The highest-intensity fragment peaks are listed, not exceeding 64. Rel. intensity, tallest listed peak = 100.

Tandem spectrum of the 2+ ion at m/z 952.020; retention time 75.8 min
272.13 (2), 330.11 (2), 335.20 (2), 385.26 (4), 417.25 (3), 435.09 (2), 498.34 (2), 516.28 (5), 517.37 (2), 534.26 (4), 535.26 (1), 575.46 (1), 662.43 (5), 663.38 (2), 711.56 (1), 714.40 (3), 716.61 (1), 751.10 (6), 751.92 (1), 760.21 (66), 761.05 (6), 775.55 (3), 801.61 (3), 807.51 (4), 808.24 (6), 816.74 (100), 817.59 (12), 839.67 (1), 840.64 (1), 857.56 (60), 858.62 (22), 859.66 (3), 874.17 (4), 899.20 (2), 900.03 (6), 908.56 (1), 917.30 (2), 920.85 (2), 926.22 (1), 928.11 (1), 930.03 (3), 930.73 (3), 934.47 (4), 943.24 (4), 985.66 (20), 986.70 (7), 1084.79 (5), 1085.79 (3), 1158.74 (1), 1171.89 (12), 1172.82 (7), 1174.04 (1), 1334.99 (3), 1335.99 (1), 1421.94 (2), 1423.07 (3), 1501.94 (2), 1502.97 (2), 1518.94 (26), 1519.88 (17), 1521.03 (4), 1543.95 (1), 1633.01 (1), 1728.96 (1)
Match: (+57.02)-VDIPSYSVKPGQTISVR
Conf.: likely
Observed mass: 1902.025 Da
What each peak is:
ion	m/z
y5	575.46
y8	857.56
y9	985.66
y10	1084.79
y11	1171.89
y13	1421.94
y14	1518.94
y14++	760.21
y15++	816.74
y16++	874.17
b3	385.26
y14-H2O++	751.10
b6-H2O	714.40
precursor-H2O++	943.24
y8 isotope	858.62
y9 isotope	986.70
y10 isotope	1085.79
y11 isotope	1172.82
y14 isotope	1519.88

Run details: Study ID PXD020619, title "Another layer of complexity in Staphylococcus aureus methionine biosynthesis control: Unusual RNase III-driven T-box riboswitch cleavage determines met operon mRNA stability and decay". Source species: Staphylococcus aureus subsp. aureus str. Newman. Sample conditions: strain: Newman; material: cells; medium: chemically defined medium without methionine; treatment: methionine addition after methionine deprivation; dose: 10 mM methionine; time: 240 min after methionine addition; method: Orbitrap Elite, label-free. The sample was digested using trypsin. The data were collected using CID fragmentation. Expect fragment mass errors of up to 0.5 m/z.